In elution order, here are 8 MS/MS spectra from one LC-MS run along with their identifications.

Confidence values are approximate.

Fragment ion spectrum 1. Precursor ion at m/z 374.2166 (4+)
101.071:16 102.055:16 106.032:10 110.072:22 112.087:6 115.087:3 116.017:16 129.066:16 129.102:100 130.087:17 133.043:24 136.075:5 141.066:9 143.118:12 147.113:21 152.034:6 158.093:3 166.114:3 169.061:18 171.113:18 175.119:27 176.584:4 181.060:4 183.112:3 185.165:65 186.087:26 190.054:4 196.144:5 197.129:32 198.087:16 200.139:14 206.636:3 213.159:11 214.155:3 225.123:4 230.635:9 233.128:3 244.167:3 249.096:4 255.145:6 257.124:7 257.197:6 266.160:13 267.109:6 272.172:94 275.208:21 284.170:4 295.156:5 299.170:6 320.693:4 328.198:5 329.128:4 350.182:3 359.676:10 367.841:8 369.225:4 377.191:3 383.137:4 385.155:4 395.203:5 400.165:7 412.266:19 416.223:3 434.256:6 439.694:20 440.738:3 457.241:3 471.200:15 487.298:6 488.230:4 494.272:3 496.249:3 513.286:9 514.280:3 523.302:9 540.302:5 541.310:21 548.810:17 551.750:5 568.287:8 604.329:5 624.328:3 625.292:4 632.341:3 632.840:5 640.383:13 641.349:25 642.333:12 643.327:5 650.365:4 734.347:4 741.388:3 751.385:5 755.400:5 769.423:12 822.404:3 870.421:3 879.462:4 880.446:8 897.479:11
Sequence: VLGQAKQEVEHKK [high, 99%]
Mods: none
Chemical formula: C65H112N20O20
Taxon: Mus musculus
Ions assigned: 129.10 y1-18; 185.17 a2; 641.35 y11^2; 110.07 H immonium; 275.21 y2; 541.31 y4; 147.11 y1; 412.27 y3; 130.09 y1-17; 548.81 y9^2; 101.07 Q immonium; 102.06 E immonium; 640.38 y5; 769.42 y6; 897.48 y7; 213.16 b2; 523.30 y4-18; 513.29 y8^2; 880.45 y7-17; 257.12 internal GQA; 299.17 internal LGQ; 257.20 y2-18; 604.33 y10-17^2; 632.84 y11-17^2; 395.20 internal EHK; 328.20 internal QAK; 879.46 y7-18; 320.69 y5^2; 206.64 y3^2; 377.19 internal EHK-18; 494.27 internal VEHK; 457.24 internal AKQE; 632.34 y11-18^2

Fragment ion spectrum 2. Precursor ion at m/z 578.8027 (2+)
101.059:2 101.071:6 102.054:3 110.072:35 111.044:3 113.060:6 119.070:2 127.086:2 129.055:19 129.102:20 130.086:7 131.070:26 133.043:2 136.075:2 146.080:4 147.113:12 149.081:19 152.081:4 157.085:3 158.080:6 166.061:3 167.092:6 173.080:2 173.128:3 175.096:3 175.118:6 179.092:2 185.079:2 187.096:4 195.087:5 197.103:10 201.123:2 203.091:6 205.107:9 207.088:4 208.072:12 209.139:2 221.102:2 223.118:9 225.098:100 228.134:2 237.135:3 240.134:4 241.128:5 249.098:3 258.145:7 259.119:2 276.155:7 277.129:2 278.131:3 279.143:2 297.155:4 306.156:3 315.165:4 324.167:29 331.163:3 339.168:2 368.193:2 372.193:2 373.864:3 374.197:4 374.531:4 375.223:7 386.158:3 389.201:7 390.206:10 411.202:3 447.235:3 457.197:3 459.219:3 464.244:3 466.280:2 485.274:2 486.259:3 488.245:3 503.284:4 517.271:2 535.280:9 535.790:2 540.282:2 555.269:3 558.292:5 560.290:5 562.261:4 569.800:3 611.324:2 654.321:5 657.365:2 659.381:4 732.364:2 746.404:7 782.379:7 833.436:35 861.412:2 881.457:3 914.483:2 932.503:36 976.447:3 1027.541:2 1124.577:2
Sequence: SHVSSGVQVEK [high, 99%]
Mods: none
Chemical formula: C48H81N15O18
Taxon: Mus musculus
Ions assigned: 225.10 b2; 932.50 y9; 833.44 y8; 110.07 H immonium; 324.17 b3; 129.10 y1-18; 147.11 y1; 197.10 a2; 535.28 y10^2; 375.22 y3; 746.40 y7; 276.16 y2; 782.38 b8; 258.15 y2-18; 130.09 y1-17; 101.07 Q immonium; 654.32 b7; 503.28 y4; 207.09 b2-18; 486.26 y4-17; 306.16 b3-18; 411.20 b4; 237.14 internal HV; 278.13 b6^2; 569.80 precursor-18^2; 102.05 E immonium; 331.16 internal VSSG; 228.13 internal VQ; 209.14 internal HV-28; 485.27 y4-18

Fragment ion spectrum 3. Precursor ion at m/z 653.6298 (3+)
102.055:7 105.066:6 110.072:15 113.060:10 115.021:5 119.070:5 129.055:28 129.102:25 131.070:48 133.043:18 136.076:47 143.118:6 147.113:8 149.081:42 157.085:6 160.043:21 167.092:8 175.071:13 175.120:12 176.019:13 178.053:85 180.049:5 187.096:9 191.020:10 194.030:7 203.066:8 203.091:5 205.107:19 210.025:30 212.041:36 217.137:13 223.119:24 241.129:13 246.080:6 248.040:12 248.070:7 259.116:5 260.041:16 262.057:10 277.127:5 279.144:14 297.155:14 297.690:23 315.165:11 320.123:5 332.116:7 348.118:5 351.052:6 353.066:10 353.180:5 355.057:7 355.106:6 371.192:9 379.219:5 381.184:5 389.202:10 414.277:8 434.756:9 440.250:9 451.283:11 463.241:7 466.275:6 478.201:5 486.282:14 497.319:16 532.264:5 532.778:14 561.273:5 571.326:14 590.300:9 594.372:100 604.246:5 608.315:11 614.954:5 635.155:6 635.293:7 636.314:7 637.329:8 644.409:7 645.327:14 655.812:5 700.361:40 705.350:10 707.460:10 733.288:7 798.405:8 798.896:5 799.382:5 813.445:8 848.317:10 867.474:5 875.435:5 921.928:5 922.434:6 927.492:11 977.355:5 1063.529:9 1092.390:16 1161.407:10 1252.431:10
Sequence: ERC[Carbamidomethyl]SAEDEDC[Carbamidomethyl]LPPRPK [high, 99%]
Mods: carbamidomethylation on C3 and carbamidomethylation on C10
Chemical formula: C78H127N25O30S2
Ions assigned: 594.37 y5; 129.10 y1-18; 297.69 y5^2; 133.04 C(cam) immonium; 497.32 y4; 1092.39 b9; 707.46 y6; 1252.43 b10; 848.32 b7; 147.11 y1; 733.29 b6; 102.06 a1; 604.25 b5; 977.36 b8; 867.47 y7
Likely also present: KDHNIPGELER (2+), giving 175.12 y1; 608.32 b5; 700.36 y6; 813.45 y7; 927.49 y8

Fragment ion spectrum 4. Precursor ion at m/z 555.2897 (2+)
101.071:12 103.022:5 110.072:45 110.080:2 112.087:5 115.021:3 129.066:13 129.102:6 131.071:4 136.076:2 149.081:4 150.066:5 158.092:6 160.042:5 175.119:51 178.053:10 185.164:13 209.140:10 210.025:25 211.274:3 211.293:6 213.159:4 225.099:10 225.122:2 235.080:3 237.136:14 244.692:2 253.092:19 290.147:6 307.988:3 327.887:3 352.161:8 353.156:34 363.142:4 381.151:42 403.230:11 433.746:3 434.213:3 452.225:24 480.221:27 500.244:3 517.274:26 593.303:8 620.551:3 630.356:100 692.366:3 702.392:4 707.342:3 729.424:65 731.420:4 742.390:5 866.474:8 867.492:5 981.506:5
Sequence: GADHVLNLDR [high, 99%]
Mods: none
Chemical formula: C46H76N16O16
Taxon: Mus musculus
Ions assigned: 630.36 y5; 729.42 y6; 175.12 y1; 110.07 H immonium; 381.15 b4; 353.16 a4; 480.22 b5; 517.27 y4; 452.23 a5; 253.09 internal DH; 237.14 internal HV; 129.07 b2; 185.16 internal VL-28; 101.07 a2; 403.23 y3; 209.14 internal HV-28; 225.10 internal DH-28; 866.47 y7; 593.30 b6; 352.16 internal DHV; 158.09 y1-17; 290.15 y2; 112.09 R-17 immonium; 981.51 y8; 213.16 internal VL; 363.14 b4-18; 433.75 y7^2; 500.24 y4-17; 707.34 b7

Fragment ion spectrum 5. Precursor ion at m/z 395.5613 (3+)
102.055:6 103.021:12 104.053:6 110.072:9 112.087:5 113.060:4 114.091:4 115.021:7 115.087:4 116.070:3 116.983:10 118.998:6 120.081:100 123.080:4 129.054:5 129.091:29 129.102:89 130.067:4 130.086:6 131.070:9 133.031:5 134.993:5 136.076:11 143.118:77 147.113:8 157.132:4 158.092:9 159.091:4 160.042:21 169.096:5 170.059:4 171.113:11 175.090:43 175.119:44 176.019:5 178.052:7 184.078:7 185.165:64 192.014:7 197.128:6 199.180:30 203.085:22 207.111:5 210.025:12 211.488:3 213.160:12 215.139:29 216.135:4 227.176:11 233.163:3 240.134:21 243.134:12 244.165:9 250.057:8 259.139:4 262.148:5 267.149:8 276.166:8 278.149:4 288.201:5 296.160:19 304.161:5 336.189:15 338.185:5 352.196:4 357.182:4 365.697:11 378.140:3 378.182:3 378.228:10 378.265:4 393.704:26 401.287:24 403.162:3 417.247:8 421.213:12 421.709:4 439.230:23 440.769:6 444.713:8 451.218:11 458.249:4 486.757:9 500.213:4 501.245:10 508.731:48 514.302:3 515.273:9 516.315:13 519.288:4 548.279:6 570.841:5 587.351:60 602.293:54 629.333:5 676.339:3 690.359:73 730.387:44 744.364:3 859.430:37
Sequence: VIIEKYYTR [high, 99%]
Mods: none
Chemical formula: C56H89N13O15
Taxon: Mus musculus
Ions assigned: 185.17 a2; 602.29 y4; 730.39 y5; 175.12 y1; 859.43 y6; 439.23 y3; 213.16 b2; 365.70 y5^2; 136.08 Y immonium; 486.76 y7^2; 158.09 y1-17; 276.17 y2; 102.06 E immonium; 112.09 R-17 immonium; 421.71 y6-17^2; 357.18 y5-17^2; 259.14 y2-17

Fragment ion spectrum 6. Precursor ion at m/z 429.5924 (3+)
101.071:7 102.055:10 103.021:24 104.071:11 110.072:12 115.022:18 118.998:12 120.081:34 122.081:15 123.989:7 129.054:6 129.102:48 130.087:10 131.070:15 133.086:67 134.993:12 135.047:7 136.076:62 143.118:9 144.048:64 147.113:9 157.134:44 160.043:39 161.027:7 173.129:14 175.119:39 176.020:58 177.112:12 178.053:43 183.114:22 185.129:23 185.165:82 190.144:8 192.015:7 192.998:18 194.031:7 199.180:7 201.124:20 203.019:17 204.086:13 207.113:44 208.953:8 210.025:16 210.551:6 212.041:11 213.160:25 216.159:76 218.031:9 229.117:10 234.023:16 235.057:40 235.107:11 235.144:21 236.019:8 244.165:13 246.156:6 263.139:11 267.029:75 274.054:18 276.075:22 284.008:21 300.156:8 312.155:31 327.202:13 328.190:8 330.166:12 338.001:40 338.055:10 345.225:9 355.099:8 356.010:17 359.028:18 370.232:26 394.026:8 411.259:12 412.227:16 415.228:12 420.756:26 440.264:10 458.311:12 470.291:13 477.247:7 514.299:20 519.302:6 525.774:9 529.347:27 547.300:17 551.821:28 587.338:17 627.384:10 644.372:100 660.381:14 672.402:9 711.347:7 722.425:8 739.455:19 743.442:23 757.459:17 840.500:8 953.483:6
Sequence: LAYVTPTIPRR [high, 99%]
Mods: none
Chemical formula: C59H99N17O15
Taxon: Mus musculus
Ions assigned: 136.08 Y immonium; 157.13 a2; 175.12 y1; 551.82 y9^2; 420.76 y7^2; 370.23 y6^2; 185.13 b2; 739.46 y6; 587.34 y10^2; 470.29 y8^2; 722.43 y6-17; 840.50 y7
Likely also present: VLDALVAR (2+), giving 213.16 b2; 246.16 y2; 345.23 y3; 458.31 y4; 529.35 y5; 644.37 y6; 757.46 y7

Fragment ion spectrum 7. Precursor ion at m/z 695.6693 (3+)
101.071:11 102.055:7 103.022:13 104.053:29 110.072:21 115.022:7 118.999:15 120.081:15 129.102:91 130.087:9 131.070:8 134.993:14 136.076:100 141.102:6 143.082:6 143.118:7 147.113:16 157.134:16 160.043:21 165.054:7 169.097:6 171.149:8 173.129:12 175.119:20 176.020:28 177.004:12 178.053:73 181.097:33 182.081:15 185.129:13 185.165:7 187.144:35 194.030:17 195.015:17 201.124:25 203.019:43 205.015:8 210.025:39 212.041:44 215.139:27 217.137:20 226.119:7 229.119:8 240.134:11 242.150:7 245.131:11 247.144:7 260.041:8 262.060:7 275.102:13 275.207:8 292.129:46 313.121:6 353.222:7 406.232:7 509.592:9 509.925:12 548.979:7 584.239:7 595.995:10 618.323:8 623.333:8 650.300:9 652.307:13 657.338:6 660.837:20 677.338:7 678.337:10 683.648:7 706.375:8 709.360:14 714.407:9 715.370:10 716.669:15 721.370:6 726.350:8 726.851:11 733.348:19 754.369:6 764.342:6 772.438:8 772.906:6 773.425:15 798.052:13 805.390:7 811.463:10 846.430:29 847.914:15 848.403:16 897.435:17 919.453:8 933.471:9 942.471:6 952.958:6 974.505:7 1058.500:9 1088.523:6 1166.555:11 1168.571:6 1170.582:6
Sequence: YQVFMLHSNMQTSDQKK [fairly high, 90%]
Mods: none
Chemical formula: C90H141N25O28S2
Taxon: Mus musculus
Ions assigned: 136.08 Y immonium; 129.10 y1-18; 292.13 b2; 104.05 M immonium; 110.07 H immonium; 897.44 y15^2; 147.11 y1; 120.08 F immonium; 847.91 y14^2; 652.31 y11^2; 275.10 b2-17; 1166.56 y10; 101.07 Q immonium; 130.09 y1-17; 275.21 y2; 919.45 b7; 706.38 y6; 952.96 y16-17^2

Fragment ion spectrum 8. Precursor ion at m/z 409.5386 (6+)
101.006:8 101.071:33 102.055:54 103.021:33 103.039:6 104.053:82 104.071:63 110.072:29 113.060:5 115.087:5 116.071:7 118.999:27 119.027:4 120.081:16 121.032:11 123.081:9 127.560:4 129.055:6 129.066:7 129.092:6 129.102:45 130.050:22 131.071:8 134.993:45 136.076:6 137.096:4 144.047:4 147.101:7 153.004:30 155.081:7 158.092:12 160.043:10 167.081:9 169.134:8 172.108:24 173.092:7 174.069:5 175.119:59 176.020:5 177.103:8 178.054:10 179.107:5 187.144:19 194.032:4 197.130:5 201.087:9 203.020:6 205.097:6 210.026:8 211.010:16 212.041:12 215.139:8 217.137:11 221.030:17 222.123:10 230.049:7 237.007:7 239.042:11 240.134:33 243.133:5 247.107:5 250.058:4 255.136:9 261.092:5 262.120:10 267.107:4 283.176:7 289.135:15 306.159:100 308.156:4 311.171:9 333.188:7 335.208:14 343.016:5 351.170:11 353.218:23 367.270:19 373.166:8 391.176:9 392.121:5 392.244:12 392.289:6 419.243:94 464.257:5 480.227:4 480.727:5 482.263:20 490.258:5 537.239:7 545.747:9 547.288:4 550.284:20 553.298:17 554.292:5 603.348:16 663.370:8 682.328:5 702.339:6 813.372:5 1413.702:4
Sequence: EKLEAEMEAARHEHQLMLMR [fairly high, 90%]
Mods: none
Chemical formula: C102H170N32O32S3
Taxon: Mus musculus
Ions assigned: 306.16 y2; 419.24 y3; 104.05 M immonium; 175.12 y1; 102.06 a1; 101.07 Q immonium; 240.13 b2-18; 110.07 H immonium; 353.22 b3-18; 482.26 b4-18; 550.28 y4; 553.30 b5-18; 289.14 y2-17; 158.09 y1-17; 663.37 y5

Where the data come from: The sample was obtained from Mus musculus. The study asks what the late chromatoid body does in elongating mouse spermatids, by identifying proteins that interact with its marker kinase TSSK2. TSSK2 complexes were immunoprecipitated from adult mouse testis lysate in two replicates and compared with a control mouse IgG immunoprecipitation by LC-MS/MS. Recorded for this sample: strain: C57BL/6; material: testis lysate; treatment: anti-TSSK2 immunoprecipitation; extract: co-immunoprecipitation on Protein G beads. Proteolytic enzyme: trypsin. Which instrument and fragmentation? Q Exactive HF and HCD.